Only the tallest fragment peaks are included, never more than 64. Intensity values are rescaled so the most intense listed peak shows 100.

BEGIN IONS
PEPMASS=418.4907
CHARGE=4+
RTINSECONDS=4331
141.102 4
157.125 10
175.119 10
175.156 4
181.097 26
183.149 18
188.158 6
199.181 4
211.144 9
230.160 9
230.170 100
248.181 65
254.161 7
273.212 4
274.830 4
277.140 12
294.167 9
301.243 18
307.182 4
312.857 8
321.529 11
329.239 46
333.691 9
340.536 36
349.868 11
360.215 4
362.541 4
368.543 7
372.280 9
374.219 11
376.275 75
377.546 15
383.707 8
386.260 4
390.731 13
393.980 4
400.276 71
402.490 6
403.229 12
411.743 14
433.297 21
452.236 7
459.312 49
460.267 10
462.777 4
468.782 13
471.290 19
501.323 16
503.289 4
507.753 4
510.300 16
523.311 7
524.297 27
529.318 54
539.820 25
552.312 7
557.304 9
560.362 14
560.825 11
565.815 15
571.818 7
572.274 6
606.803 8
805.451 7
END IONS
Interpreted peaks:
  376.28 y1+ +K[TMT6plex]
  523.31 y2+ +M[Oxidation]
  503.29 y6++
  571.82 y7++ +H
  329.24 b1+ +[TMT6plex]-V
  400.28 b2+ +A
  529.32 b3+ +E
  333.69 b4++ +H
  411.74 b5++ +R
  274.83 b5+++
  460.27 b6++ +P
  307.18 b6+++
  524.30 b7++ +Q
  349.87 b7+++
  459.31 y2-CH4SO+
  560.36 y3-CH4SO+
  471.29 y6-CH4SO++
  539.82 y7-CH4SO++
  805.45 b5-NH3+
  403.23 b5-NH3++
  565.82 b8-H2O++
  301.24 a1+
  372.28 a2+
  501.32 a3+
  402.49 p-CH4SO++++
  230.17 tag ion
Shortlist:
#1 [TMT6plex]-VAEHRPQTM[Oxidation]K[TMT6plex] (firm, 99%)
Calculated mass: 1669.9340 Da
Precursor mass error: -0.2 ppm
Matched intensity: 60%
Bond coverage: 9 of 9
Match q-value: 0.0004
Protein match: Anoctamin-1 (ANO1, Q5XXA6)
Position in protein: 209-218
Observed mass: 1669.934 Da

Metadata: Species sampled: Homo sapiens. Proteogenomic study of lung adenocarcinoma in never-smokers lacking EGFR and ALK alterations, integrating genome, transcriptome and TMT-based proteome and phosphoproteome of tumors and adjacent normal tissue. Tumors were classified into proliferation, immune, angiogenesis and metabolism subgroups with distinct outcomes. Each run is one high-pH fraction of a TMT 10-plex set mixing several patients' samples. Recorded for this sample: material: lung tissue; clinical group: never-smoker lung adenocarcinoma without EGFR or ALK alteration; extract: tryptic peptides, high-pH reversed-phase fraction, global proteome; fraction: 17. Peptides were produced with trypsin as the protease. Data were collected with HCD fragmentation on Q Exactive.